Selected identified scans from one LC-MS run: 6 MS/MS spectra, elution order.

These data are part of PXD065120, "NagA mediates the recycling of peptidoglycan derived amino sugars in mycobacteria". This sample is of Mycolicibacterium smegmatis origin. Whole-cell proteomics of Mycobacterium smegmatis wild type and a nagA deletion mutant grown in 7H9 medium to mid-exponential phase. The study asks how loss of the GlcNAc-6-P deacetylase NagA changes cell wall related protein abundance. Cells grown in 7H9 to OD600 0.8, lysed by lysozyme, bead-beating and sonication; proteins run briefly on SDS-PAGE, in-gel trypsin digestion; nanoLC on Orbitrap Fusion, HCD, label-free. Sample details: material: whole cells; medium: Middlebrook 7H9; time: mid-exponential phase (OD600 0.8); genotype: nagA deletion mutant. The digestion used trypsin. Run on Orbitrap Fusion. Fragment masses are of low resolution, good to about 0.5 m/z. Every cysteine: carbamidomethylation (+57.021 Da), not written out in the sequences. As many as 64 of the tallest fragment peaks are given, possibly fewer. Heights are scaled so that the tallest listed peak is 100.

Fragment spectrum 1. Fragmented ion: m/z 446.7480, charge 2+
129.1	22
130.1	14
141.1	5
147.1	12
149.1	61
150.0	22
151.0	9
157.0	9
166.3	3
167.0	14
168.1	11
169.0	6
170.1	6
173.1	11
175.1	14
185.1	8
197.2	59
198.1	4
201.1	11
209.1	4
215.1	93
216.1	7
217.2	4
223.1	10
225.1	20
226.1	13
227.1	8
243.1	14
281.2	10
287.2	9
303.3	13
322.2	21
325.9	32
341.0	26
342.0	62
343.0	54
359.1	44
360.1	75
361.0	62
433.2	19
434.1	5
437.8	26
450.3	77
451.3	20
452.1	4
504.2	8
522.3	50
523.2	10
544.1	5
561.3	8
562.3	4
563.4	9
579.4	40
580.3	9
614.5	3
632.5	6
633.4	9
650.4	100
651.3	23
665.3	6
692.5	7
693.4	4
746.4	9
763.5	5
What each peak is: y1 +K (147.1), y2 +R (303.3), y3 +F (450.3), y4 +E (579.4), y5 +A (650.4), y5++ (325.9), y6 +L (763.5), b2 +EL (243.1), b6 (746.4), y1-H2O (129.1), y3-NH3 (433.2), y4-H2O (561.3), y5-H2O (632.5), y5-NH3 (633.4), b2-H2O (225.1), a2 (215.1), precursor-H2O++ (437.8), y3-NH3 isotope (434.1), y3 isotope (451.3), y4 isotope (580.3), y5 isotope (651.3)
Proposed peptides:
* ELAEFRK (prob. 0.99)
Theoretical neutral mass: 891.4814 Da; Backbone bonds with an ion: 6 of 6; Species: Mycolicibacterium smegmatis

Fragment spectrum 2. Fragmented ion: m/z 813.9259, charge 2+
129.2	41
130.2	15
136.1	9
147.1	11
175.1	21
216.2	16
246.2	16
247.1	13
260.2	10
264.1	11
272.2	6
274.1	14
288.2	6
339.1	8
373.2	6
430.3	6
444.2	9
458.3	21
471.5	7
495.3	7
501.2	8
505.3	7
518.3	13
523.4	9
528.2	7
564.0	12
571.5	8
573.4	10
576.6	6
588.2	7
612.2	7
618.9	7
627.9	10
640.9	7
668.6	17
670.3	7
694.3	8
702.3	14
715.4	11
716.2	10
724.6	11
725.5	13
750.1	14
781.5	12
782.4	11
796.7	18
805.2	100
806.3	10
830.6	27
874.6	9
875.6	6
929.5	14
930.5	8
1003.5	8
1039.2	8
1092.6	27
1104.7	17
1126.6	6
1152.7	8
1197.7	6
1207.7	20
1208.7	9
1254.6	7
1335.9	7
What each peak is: y1 +K (147.1), y2 +I (260.2), y3 +L (373.2), y4 +G (430.3), y5 +A (501.2), y10 (874.6), y11 +E (1003.5), y12 +T (1104.7), b2 +TN (216.2), b5 +IGH (523.4), b12 (1126.6), b12++ (564.0), b13 +A (1197.7), b14 +G (1254.6), b14++ (627.9), y1-H2O (129.2), y14-H2O++ (640.9), b5-H2O (505.3), a5 (495.3), a7 (725.5), precursor-H2O++ (805.2), y10 isotope (875.6)
Proposed peptides:
* TNIGHTESASGAAGLIK (prob. 0.99)
Theoretical neutral mass: 1625.8373 Da; Backbone bonds with an ion: 9 of 16; Species: Mycolicibacterium smegmatis

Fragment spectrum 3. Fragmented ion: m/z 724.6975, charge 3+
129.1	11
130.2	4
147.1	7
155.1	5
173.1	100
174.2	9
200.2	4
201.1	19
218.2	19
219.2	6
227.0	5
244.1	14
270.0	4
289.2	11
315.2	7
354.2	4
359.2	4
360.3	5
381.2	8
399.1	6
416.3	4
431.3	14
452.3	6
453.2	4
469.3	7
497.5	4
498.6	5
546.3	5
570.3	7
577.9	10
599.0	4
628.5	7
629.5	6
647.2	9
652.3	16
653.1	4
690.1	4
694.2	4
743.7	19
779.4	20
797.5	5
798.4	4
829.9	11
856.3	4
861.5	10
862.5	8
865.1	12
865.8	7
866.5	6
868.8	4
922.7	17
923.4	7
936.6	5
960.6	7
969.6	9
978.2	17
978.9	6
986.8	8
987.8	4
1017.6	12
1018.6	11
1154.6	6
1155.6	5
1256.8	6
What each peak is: y1 +K (147.1), y2 +A (218.2), y3 +A (289.2), y4 +A (360.3), y5 +A (431.3), y6 +D (546.3), y9 +TLT (861.5), y10 +V (960.6), y11 +G (1017.6), y12 +H (1154.6), y12++ (577.9), y13++ +T (628.5), y15++ +TE (743.7), y16++ +A (779.4), y17++ +T (829.9), y18++ +A (865.1), y19++ +D (922.7), b2 +TV (201.1), b20++ (978.2), y1-H2O (129.1), y2-H2O (200.2), a2 (173.1), a4 (416.3), y7 or b13-H2O++ (647.2)
Proposed peptides:
* TVQDATATETHGVTLTDAAAAK (prob. 0.99)
Theoretical neutral mass: 2171.0706 Da; Backbone bonds with an ion: 17 of 21; Species: Mycolicibacterium smegmatis

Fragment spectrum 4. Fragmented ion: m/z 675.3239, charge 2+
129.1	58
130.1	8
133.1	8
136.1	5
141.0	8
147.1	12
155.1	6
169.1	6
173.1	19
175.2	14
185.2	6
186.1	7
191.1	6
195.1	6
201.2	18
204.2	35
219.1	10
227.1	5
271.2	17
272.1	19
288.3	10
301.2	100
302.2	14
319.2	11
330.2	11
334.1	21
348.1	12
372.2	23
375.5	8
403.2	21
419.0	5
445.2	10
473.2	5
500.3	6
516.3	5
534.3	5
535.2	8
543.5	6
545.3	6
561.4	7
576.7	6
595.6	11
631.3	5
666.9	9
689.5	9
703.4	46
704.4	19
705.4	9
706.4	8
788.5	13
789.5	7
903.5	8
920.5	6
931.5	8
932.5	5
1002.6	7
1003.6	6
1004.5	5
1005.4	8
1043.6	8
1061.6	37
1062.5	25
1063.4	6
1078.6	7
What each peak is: y1 +K (147.1), y2 +G (204.2), y3 +P (301.2), y4 +A (372.2), y5 +Y (535.2), y7 +PA (703.4), y9 +DL (931.5), y10 +A (1002.6), b2 +AE (201.2), b3 +M[Oxidation] (348.1), b4 +A (419.0), b5 +D (534.3), y1-H2O (129.1), y2-H2O (186.1), b3-H2O (330.2), b5-H2O (516.3), a2 (173.1), imm. Y (136.1), y7 isotope (704.4), y9 isotope (932.5)
Proposed peptides:
* AEM[Oxidation]ADLPAYAPGK (prob. 0.99)
Theoretical neutral mass: 1348.6333 Da; Backbone bonds with an ion: 10 of 12; Species: Mycolicibacterium smegmatis

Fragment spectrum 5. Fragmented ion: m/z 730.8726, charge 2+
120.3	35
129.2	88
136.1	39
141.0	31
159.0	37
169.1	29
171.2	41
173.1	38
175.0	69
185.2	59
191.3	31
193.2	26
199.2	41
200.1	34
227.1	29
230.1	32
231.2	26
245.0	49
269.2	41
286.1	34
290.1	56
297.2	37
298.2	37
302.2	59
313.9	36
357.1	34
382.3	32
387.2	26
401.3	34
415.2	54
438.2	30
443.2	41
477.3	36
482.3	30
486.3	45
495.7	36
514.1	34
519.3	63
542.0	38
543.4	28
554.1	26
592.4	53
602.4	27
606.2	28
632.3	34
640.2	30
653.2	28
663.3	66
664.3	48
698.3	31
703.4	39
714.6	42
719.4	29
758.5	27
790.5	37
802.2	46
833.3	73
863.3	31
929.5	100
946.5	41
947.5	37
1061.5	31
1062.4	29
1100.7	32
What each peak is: y5 (519.3), y6 +L (632.3), y7 +A (703.4), y9 +PE (929.5), y11 +GN (1100.7), b3 +AAF (290.1), b8 (758.5), y1-H2O (129.2), imm. F (120.3)
Proposed peptides:
* AAFAGNPEALAETAK (prob. 0.90)
Theoretical neutral mass: 1459.7307 Da; Backbone bonds with an ion: 6 of 14; Species: Mycolicibacterium smegmatis

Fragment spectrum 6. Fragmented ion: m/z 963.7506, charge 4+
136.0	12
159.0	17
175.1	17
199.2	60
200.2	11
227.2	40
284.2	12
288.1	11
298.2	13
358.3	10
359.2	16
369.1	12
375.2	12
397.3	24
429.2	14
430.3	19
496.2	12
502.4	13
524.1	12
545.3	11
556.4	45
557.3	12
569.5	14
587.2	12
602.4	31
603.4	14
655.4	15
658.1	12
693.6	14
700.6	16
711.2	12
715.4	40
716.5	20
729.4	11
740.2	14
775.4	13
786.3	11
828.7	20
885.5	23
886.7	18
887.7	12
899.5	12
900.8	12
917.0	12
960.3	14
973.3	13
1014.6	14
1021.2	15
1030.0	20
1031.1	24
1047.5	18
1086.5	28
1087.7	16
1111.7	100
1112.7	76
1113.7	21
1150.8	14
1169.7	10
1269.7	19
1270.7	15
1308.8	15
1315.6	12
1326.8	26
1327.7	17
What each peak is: y1 +R (175.1), y2 +I (288.1), y3 +A (359.2), y4 +A (430.3), y6 +TA (602.4), y7 +I (715.4), y7++ (358.3), y9 +GI (885.5), y10 +E (1014.6), y11 +P (1111.7), y11++ (556.4), y13 +GT (1269.7), y14 +G (1326.8), b2 +LI (227.2), b4 +SD (429.2), b10 (899.5), b21++ (1030.0), b22++ +L (1086.5), b21-H2O++ (1021.2), b24-H2O++ (1169.7), a2 (199.2), y6 isotope (603.4), y7 isotope (716.5), y11 isotope (1112.7), y13 isotope (1270.7), y14 isotope (1327.7)
Proposed peptides:
* LISDGDVAGAISACRPDSGTDLLAGIGGTPEGIITAAAIR (prob. 0.90)
Theoretical neutral mass: 3850.9735 Da; Backbone bonds with an ion: 16 of 39; Species: Mycolicibacterium smegmatis